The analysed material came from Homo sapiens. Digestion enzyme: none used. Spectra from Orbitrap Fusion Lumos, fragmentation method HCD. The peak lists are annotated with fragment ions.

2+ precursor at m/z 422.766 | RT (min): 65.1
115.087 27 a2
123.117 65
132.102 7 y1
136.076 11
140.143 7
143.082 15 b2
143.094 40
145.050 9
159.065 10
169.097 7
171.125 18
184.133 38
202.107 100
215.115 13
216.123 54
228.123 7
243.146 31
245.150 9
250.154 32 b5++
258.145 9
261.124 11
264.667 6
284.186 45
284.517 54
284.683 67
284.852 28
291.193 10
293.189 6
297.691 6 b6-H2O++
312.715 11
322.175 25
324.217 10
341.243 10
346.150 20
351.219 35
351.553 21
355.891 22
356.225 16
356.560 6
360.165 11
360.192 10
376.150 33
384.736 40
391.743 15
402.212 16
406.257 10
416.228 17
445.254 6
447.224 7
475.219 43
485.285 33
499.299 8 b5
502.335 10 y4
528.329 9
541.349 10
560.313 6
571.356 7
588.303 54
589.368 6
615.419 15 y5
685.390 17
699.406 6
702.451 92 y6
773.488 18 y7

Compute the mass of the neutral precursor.
Neutral mass = 2 × (m/z − 1.00728) = 843.517 Da.

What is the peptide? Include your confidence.
AASLRLTL (secure)

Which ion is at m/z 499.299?
m/z 499.299 is identified as b5, representing the first 5 residues (AASLR), charge 1+.